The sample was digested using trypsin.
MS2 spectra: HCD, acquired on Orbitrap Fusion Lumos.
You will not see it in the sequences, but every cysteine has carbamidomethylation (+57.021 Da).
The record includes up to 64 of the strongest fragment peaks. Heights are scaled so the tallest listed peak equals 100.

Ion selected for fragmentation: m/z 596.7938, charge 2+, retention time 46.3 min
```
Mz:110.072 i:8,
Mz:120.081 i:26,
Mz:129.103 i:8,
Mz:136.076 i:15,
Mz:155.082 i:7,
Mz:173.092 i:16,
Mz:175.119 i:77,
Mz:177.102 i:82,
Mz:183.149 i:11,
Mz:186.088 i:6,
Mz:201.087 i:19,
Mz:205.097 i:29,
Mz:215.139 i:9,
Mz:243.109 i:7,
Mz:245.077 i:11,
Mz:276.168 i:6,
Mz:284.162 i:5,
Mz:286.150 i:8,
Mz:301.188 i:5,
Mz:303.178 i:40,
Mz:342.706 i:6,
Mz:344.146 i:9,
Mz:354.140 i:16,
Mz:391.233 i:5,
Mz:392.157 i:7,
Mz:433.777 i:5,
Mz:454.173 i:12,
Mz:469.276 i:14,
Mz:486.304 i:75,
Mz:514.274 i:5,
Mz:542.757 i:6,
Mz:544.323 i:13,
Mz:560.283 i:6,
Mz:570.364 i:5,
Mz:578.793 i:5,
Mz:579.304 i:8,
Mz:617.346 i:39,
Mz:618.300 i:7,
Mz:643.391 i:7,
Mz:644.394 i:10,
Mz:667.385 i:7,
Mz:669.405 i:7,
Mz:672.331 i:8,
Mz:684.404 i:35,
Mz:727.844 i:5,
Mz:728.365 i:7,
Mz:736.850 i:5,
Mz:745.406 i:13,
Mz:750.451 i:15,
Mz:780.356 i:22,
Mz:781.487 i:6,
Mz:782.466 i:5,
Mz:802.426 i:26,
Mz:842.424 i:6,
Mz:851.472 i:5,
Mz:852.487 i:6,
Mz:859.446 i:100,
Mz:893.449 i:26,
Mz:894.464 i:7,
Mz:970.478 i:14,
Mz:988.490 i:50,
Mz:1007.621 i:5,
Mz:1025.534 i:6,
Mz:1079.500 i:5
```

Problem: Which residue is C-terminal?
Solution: Residue: arginine (R).

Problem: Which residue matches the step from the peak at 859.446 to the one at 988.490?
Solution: The match is glutamate (E): gap 129.044, residue mass 129.043.

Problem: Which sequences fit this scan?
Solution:
1. GFEGGQMPLTR, probability 99%

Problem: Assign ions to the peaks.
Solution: y8 859.446, a2 177.102, y1 175.119, y4 486.304, y9 988.490, y5 617.346, b2 205.097, Imm-F 120.081, y7 802.426, y4-NH3 469.276, y9-H2O 970.478, y6 745.406, LT internal 215.139, GGQ internal 243.109, y2 276.168, GQ internal 186.088, y8-NH3 842.424

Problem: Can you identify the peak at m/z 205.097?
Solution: The m/z 205.097 peak is b2, meaning the first 2 residues (GF), charge 1+.

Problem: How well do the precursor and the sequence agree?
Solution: Calculation gives m/z 596.7926, hence an error of +2.0 ppm.

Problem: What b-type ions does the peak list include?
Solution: b2.